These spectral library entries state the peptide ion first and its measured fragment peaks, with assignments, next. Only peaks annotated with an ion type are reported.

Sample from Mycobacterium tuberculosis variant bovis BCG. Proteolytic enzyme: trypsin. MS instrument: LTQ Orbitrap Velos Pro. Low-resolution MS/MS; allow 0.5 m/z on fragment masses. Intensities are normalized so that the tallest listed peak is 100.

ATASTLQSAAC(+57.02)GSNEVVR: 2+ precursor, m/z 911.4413
• m/z: 991.51 Int.: 100 <y9>
• m/z: 1149.57 Int.: 97 <y11>
• m/z: 760.42 Int.: 88 <y7 or b8>
• m/z: 1062.53 Int.: 70 <y10>
• m/z: 920.45 Int.: 62 <y8>
• m/z: 1277.63 Int.: 55 <y12>
• m/z: 1150.59 Int.: 38 <y11 13C>
• m/z: 884.58 Int.: 34 <b10-H2O>
• m/z: 992.51 Int.: 30 <y9 13C>
• m/z: 1278.63 Int.: 26 <y12 13C>
• m/z: 1063.53 Int.: 23 <y10 13C>
• m/z: 921.49 Int.: 22 <y8 13C>
• m/z: 813.39 Int.: 19 <b9-H2O>
• m/z: 616.37 Int.: 19 <y5>
• m/z: 703.40 Int.: 18 <y6>
• m/z: 1044.46 Int.: 17 <b11-H2O or y10-H2O>
• m/z: 1390.76 Int.: 15 <y13>
• m/z: 1647.82 Int.: 15 <b17>
• m/z: 527.31 Int.: 15 <b6-H2O>
• m/z: 742.37 Int.: 14 <b8-H2O or y7-H2O>
• m/z: 673.32 Int.: 14 <b7>
• m/z: 655.43 Int.: 13 <b7-H2O>
• m/z: 831.52 Int.: 12 <b9>
• m/z: 1648.80 Int.: 12 <b17 13C>
• m/z: 1260.66 Int.: 11 <y12-NH3>
• m/z: 1449.74 Int.: 10 <b15>
• m/z: 545.35 Int.: 9 <b6>
• m/z: 1548.71 Int.: 9 <b16>
• m/z: 789.92 Int.: 8 <y15 2+>
• m/z: 825.61 Int.: 7 <y16 2+>
• m/z: 1391.85 Int.: 7 <y13 13C>
• m/z: 373.26 Int.: 7 <y3>
• m/z: 1259.69 Int.: 6 <y12-H2O>
• m/z: 502.34 Int.: 6 <y4>
• m/z: 1131.56 Int.: 5 <y11-H2O>
• m/z: 1206.62 Int.: 5 <b13>
• m/z: 1491.79 Int.: 5 <y14>
• m/z: 1450.75 Int.: 4 <b15 13C>
• m/z: 685.41 Int.: 4 <y6-H2O>
• m/z: 1320.65 Int.: 4 <b14>
• m/z: 1188.53 Int.: 4 <b13-H2O>
• m/z: 704.39 Int.: 4 <y6 13C>
• m/z: 1101.50 Int.: 4 <b12-H2O>
• m/z: 1261.59 Int.: 4 <y12-NH3 13C>
• m/z: 1549.77 Int.: 4 <b16 13C>
• m/z: 274.26 Int.: 3 <y2>
• m/z: 832.58 Int.: 3 <b9 13C>
• m/z: 1119.63 Int.: 3 <b12>
• m/z: 1321.62 Int.: 3 <b14 13C>
• m/z: 1207.54 Int.: 3 <b13 13C>
Est. probability: 99%

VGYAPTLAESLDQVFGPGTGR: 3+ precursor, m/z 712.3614
• m/z: 691.38 Int.: 100 <y7>
• m/z: 544.36 Int.: 55 <y6>
• m/z: 722.91 Int.: 37 <b14 2+>
• m/z: 796.42 Int.: 30 <b15 2+>
• m/z: 487.35 Int.: 27 <y5>
• m/z: 824.90 Int.: 25 <b16 2+ or y16 2+>
• m/z: 702.56 Int.: 22 <b7>
• m/z: 952.52 Int.: 17 <b19 2+>
• m/z: 902.28 Int.: 17 <b18 2+ or b9>
• m/z: 773.52 Int.: 17 <b8>
• m/z: 872.92 Int.: 16 <y17 2+>
• m/z: 1444.80 Int.: 12 <b14>
• m/z: 1345.67 Int.: 11 <b13>
• m/z: 681.72 Int.: 10 <y13 2+>
• m/z: 391.28 Int.: 9 <b4>
• m/z: 790.50 Int.: 9 <y8>
• m/z: 703.70 Int.: 9 <b7 13C>
• m/z: 684.50 Int.: 7 <b7-H2O>
• m/z: 692.26 Int.: 5 <y7 13C>
Est. probability: 99%

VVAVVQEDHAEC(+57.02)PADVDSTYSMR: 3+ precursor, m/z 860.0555
• m/z: 621.36 Int.: 100 <y11 2+>
• m/z: 1190.71 Int.: 83 <y21 2+>
• m/z: 1337.50 Int.: 81 <b12>
• m/z: 1105.66 Int.: 80 <y19 2+>
• m/z: 701.40 Int.: 77 <y12 2+>
• m/z: 810.74 Int.: 65 <b15 2+>
• m/z: 744.27 Int.: 63 <y6>
• m/z: 1177.51 Int.: 56 <b11>
• m/z: 1056.02 Int.: 42 <y18 2+>
• m/z: 1178.56 Int.: 40 <b11 13C>
• m/z: 1073.38 Int.: 40 <y9>
• m/z: 1241.52 Int.: 40 <y11>
• m/z: 958.36 Int.: 39 <y8>
• m/z: 1338.66 Int.: 37 <b12 13C>
• m/z: 669.47 Int.: 35 <b12 2+>
• m/z: 745.24 Int.: 34 <y6 13C>
• m/z: 753.45 Int.: 28 <b14 2+>
• m/z: 1242.57 Int.: 22 <y11 13C>
• m/z: 1012.03 Int.: 21 <b19 2+>
• m/z: 1137.21 Int.: 20 <b21 2+>
• m/z: 556.23 Int.: 18 <y4>
• m/z: 959.50 Int.: 16 <y8 13C>
• m/z: 917.96 Int.: 15 <b17 2+>
• m/z: 657.30 Int.: 13 <y5>
• m/z: 1074.40 Int.: 13 <y9 13C>
• m/z: 1084.65 Int.: 12 <b20-H2O 2+>
• m/z: 1093.65 Int.: 12 <b20 2+>
• m/z: 589.51 Int.: 10 <b11 2+>
• m/z: 1048.50 Int.: 10 <b10>
• m/z: 468.30 Int.: 9 <b5>
• m/z: 992.32 Int.: 9 <y17 2+>
• m/z: 927.24 Int.: 9 <y16 2+>
• m/z: 692.26 Int.: 8 <y12-H2O 2+>
• m/z: 725.45 Int.: 8 <b7>
• m/z: 794.26 Int.: 8 <y21 3+>
• m/z: 1401.59 Int.: 7 <y12>
• m/z: 1127.96 Int.: 6 <b21-H2O 2+>
• m/z: 708.32 Int.: 6 <b7-NH3>
• m/z: 727.21 Int.: 6 <y6-NH3>
• m/z: 369.26 Int.: 6 <b4>
• m/z: 596.30 Int.: 5 <b6>
Est. probability: 99%

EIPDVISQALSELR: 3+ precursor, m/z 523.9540
• m/z: 504.25 Int.: 100 <y4>
• m/z: 664.48 Int.: 94 <y12 2+>
• m/z: 617.33 Int.: 56 <y5>
• m/z: 468.23 Int.: 36 <b9-H2O 2+>
• m/z: 443.26 Int.: 31 <y8-H2O 2+>
• m/z: 667.34 Int.: 31 <b6>
• m/z: 477.28 Int.: 30 <b9 2+>
• m/z: 505.26 Int.: 28 <y4 13C>
• m/z: 688.41 Int.: 27 <y6>
• m/z: 417.21 Int.: 24 <y3>
• m/z: 452.30 Int.: 21 <y8 2+>
• m/z: 953.46 Int.: 19 <b9>
• m/z: 649.32 Int.: 18 <b6-H2O>
• m/z: 935.52 Int.: 17 <b9-H2O>
• m/z: 288.14 Int.: 13 <y2>
• m/z: 432.61 Int.: 13 <b8-H2O 2+>
• m/z: 508.62 Int.: 12 <y9 2+>
• m/z: 243.08 Int.: 11 <b2>
• m/z: 633.06 Int.: 10 <b12-H2O 2+>
• m/z: 882.49 Int.: 10 <b8>
• m/z: 577.23 Int.: 9 <b11 2+>
• m/z: 215.03 Int.: 8 <a2>
• m/z: 936.53 Int.: 7 <b9-H2O 13C>
• m/z: 554.23 Int.: 7 <b5>
• m/z: 225.05 Int.: 7 <b2-H2O>
• m/z: 618.34 Int.: 6 <y5 13C>
• m/z: 536.29 Int.: 6 <b5-H2O>
• m/z: 599.38 Int.: 5 <y5-H2O>
• m/z: 487.26 Int.: 5 <y4-NH3>
• m/z: 816.40 Int.: 5 <y7>
• m/z: 486.28 Int.: 4 <y4-H2O>
• m/z: 903.57 Int.: 4 <y8>
• m/z: 668.35 Int.: 3 <b6 13C>
• m/z: 175.04 Int.: 3 <y1>
• m/z: 954.35 Int.: 3 <b9 13C>
• m/z: 408.76 Int.: 3 <y7 2+>
• m/z: 377.65 Int.: 3 <b7 2+>
• m/z: 864.44 Int.: 3 <b8-H2O>
• m/z: 441.76 Int.: 2 <b8 2+>
• m/z: 1282.65 Int.: 2 <b12>
• m/z: 883.57 Int.: 2 <b8 13C>
Est. probability: 99%